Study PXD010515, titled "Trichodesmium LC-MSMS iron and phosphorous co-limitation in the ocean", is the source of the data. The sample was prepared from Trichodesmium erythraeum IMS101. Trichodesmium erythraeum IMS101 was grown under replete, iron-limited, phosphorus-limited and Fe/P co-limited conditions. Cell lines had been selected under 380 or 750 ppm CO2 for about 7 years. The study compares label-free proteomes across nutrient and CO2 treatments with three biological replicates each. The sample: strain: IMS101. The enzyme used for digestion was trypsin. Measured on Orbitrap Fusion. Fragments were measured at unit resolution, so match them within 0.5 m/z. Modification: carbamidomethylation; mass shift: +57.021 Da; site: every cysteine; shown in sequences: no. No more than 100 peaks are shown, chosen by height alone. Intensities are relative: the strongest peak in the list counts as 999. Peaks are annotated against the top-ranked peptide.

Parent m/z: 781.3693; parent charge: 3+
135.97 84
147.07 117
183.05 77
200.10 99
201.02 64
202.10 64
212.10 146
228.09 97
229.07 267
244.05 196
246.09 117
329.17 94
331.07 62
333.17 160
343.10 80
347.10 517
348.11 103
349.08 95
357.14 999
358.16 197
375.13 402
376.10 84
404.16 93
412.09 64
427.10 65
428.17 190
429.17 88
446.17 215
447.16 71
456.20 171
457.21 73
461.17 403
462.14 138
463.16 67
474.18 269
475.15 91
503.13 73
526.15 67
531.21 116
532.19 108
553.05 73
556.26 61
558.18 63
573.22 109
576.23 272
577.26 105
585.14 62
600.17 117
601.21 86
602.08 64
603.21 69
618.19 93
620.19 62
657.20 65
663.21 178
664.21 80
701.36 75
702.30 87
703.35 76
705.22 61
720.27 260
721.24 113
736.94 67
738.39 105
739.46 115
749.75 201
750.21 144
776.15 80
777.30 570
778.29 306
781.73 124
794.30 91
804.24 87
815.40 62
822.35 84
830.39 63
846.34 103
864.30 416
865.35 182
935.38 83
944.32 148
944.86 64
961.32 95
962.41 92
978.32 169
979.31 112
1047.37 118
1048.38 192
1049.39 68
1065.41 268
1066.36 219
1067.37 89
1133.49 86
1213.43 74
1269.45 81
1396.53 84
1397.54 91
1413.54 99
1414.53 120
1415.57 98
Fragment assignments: 147.07 y_1 | 246.09 y_2 | 333.17 y_3 | 404.16 y_4 | 461.17 y_5 | 576.23 y_6 | 663.21 y_7 | 720.27 y_8 | 777.30 y_9 | 864.30 y_10 | 978.32 y_11 | 1065.41 y_12 | 1269.45 y_14 | 1413.54 y_16 | 944.32 y_21^2 | 229.07 b_2 | 357.14 b_3 | 456.20 b_4 | 830.39 b_8 | 228.09 y_2-H2O | 558.18 y_6-H2O | 702.30 y_8-H2O | 846.34 y_10-H2O | 1047.37 y_12-H2O | 1396.53 y_16-NH3 | 329.17 a_3 | 428.17 a_4 | 961.32 y_11-NH3 or b_21-H2O^2 | 135.97 immonium Y | 358.16 b_3 isotope | 457.21 b_4 isotope | 462.14 y_5 isotope | 577.26 y_6 isotope | 664.21 y_7 isotope | 721.24 y_8 isotope | 778.29 y_9 isotope | 865.35 y_10 isotope | 979.31 y_11 isotope | 1066.36 y_12 isotope | 1397.54 y_16-NH3 isotope
Potential peptides:
* LDQVPGGYVGSGFSNSGGSN(+0.98)GASVK (98%)
Molecular formula: C99H152N28O38
Bonds covered: 18 of 24
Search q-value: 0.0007
Protein match: Phycobiliprotein ApcE (Tery_2209, Q112Y6)
Species: Trichodesmium erythraeum
Measured neutral mass: 2341.086 Da
Order not fixed by the main ion series: L1-D2, P5-Y8, G10-S11, G12-F13